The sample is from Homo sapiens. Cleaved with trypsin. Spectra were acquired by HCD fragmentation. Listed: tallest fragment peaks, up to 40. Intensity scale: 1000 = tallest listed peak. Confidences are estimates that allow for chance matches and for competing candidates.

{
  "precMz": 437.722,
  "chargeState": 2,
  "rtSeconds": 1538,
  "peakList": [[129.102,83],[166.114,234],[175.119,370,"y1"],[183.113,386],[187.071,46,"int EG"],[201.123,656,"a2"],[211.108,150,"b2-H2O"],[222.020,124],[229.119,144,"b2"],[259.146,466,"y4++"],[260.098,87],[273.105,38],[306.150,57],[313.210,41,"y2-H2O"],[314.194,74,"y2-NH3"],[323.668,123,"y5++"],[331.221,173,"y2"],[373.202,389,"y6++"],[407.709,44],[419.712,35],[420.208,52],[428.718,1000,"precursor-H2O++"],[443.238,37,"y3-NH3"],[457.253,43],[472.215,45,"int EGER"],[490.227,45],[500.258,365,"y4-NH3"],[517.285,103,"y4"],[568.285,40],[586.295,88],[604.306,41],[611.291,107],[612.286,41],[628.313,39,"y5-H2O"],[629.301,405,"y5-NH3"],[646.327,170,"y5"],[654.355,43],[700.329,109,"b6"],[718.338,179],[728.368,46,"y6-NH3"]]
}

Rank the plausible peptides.
EVEGERR (0.99)

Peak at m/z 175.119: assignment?
The ion observed at m/z 175.119 is y1. It represents the last residue (R), charge 1+.

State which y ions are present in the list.
y1, y2, y4, y5 and y6.

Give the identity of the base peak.
That peak, m/z 428.718, is precursor-H2O++: the whole peptide after loss of water.